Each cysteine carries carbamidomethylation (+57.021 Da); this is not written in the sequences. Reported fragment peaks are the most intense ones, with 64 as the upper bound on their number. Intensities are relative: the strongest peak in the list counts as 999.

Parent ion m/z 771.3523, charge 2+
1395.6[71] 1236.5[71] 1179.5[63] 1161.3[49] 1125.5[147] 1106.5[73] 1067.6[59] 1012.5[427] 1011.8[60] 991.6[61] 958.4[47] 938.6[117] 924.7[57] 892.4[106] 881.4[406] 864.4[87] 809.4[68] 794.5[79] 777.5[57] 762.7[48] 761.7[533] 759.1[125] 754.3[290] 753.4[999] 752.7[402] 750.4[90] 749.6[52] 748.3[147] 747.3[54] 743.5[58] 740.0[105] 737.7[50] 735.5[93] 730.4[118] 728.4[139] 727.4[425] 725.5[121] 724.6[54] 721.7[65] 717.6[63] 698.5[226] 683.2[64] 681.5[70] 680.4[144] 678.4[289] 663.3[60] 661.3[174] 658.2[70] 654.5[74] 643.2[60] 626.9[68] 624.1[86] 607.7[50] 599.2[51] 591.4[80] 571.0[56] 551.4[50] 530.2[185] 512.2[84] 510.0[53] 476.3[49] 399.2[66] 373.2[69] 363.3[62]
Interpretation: DTSLLMSNEDSTTK, confident
Molecular formula: C61H104N16O28S | Precursor error: -1.7 ppm | Cleavages seen: 7 of 13 | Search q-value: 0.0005 | Taxon: Saccharomyces cerevisiae | Residues the ladder does not order: D1-L4, E9-D10, S11-T13
Fragment assignments:
1395.6[71] [b13] 1236.5[71] [?] 1179.5[63] [?] 1161.3[49] [?] 1125.5[147] [y10] 1106.5[73] [b10] 1067.6[59] [?] 1012.5[427] [y9] 1011.8[60] [?] 991.6[61] [?] 958.4[47] [?] 938.6[117] [?] 924.7[57] [?] 892.4[106] [?] 881.4[406] [y8] 864.4[87] [y8-NH3] 809.4[68] [?] 794.5[79] [?] 777.5[57] [?] 762.7[48] [?] 761.7[533] [?] 759.1[125] [?] 754.3[290] [?] 753.4[999] [?] 752.7[402] [?] 750.4[90] [?] 749.6[52] [?] 748.3[147] [b7] 747.3[54] [?] 743.5[58] [?] 740.0[105] [?] 737.7[50] [?] 735.5[93] [?] 730.4[118] [b7-H2O] 728.4[139] [?] 727.4[425] [?] 725.5[121] [?] 724.6[54] [?] 721.7[65] [?] 717.6[63] [?] 698.5[226] [?] 683.2[64] [?] 681.5[70] [y6 isotope] 680.4[144] [y6] 678.4[289] [?] 663.3[60] [?] 661.3[174] [b6] 658.2[70] [?] 654.5[74] [?] 643.2[60] [b6-H2O] 626.9[68] [?] 624.1[86] [?] 607.7[50] [?] 599.2[51] [?] 591.4[80] [?] 571.0[56] [?] 551.4[50] [?] 530.2[185] [b5] 512.2[84] [b5-H2O] 510.0[53] [?] 476.3[49] [?] 399.2[66] [b4-H2O] 373.2[69] [?] 363.3[62] [?]

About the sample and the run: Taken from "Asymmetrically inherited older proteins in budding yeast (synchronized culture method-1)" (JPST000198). Derived from Saccharomyces cerevisiae. Digest: trypsin. The experiment used LTQ Orbitrap as its mass spectrometer. MS2 resolution: low (0.5 m/z tolerance).